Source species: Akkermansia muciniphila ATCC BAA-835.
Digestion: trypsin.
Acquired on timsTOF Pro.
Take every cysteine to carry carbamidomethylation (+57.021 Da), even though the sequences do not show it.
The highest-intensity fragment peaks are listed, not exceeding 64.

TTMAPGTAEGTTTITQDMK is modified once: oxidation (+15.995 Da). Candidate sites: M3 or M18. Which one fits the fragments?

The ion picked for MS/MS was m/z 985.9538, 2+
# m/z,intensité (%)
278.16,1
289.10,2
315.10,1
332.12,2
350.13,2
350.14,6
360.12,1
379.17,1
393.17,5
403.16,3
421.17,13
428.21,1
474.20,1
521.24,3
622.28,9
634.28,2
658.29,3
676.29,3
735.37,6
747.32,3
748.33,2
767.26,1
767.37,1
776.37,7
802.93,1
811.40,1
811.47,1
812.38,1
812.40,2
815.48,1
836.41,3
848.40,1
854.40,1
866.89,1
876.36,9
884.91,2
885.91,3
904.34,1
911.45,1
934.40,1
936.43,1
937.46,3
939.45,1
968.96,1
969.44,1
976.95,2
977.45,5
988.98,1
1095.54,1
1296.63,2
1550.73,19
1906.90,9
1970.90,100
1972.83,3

The ion evidence from b4 at 421.17, b9 at 876.36 and y15 at 1550.73 matches a modified M3 and not a modification on M18. The modification sits at M3, so the peptide is TTM(+15.99)APGTAEGTTTITQDMK.

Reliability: high, 99%
Ions assigned: 278.16: y2, 332.12: b3-H2O, 350.14: b3, 393.17: y3, 403.16: b4-H2O, 421.17: b4, 521.24: y4, 622.28: y5, 658.29: b7-H2O, 676.29: b7, 735.37: y6, 747.32: b8, 767.37: y15-NH3^2, 811.40: y16^2, 812.38: b9-CH4SO, 836.41: y7, 876.36: b9, 884.91: y17^2, 937.46: y8, 976.95: parent-H2O^2, 977.45: parent-NH3^2, 1095.54: y10, 1550.73: y15, 1970.90: parent